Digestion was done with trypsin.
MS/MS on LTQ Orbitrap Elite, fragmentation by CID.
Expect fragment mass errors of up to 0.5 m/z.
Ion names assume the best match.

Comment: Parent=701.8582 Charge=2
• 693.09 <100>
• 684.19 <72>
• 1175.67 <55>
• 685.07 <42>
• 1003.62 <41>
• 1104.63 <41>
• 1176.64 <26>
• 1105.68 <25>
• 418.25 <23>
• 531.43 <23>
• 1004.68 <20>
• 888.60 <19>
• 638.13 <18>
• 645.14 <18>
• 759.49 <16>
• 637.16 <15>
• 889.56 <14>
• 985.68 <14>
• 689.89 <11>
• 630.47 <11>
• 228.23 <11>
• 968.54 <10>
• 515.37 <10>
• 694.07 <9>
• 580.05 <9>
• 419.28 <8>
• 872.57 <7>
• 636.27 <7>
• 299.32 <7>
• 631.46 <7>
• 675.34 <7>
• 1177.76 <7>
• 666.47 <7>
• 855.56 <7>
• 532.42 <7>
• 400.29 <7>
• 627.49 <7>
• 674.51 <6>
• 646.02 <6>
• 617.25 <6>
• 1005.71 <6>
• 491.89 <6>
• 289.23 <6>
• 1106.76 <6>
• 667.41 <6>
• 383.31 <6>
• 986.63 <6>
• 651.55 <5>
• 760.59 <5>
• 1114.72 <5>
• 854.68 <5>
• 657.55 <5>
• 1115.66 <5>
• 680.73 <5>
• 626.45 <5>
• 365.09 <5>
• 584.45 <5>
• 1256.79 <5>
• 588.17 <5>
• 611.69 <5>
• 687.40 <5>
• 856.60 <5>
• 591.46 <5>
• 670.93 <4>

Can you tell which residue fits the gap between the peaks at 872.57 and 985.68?
A residue mass of 113.08, that of leucine or isoleucine (L/I), matches the observed gap of 113.11.

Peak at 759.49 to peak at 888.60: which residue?
The residue matching the gap of 129.11 is glutamate (E), residue mass 129.04.

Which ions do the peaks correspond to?
  289.23 y3 +AAK
  418.25 y4 +E
  531.43 y5 +I
  630.47 y6 +V
  759.49 y7 +E
  888.60 y8 +E
  1003.62 y9 +D
  1104.63 y10 +T
  1175.67 y11 +A
  228.23 b2 +LN
  299.32 b3 +A
  515.37 b5 +TD
  872.57 b8 +EEV
  985.68 b9 +I
  1114.72 b10 +E
  1256.79 b12 +AA
  383.31 b4-NH3
  626.45 b6-H2O
  627.49 b6-NH3
  855.56 b8-NH3
  968.54 b9-NH3
  693.09 precursor-H2O(2+)
  419.28 y4 13C
  532.42 y5 13C
  760.59 y7 13C
  856.60 b8-NH3 13C
  1004.68 y9 13C
  1105.68 y10 13C
  1176.64 y11 13C

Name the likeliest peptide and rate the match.
LNATDEEVIEAAK (confidence 99%)

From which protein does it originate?
ABC transporter multidrug-family ATP-binding/permease (SAMEA1402366_01021, A0AB74R0Y3), residues 467 to 479; number of other genes with the same peptide: 3.

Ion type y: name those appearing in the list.
y3, y4, y5, y6, y7, y8, y9, y10 and y11.

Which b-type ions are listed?
b2, b3, b5, b8, b9, b10 and b12.

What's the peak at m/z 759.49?
Identity of m/z 759.49: y7 - the last 7 residues (EVIEAAK), charge 1+.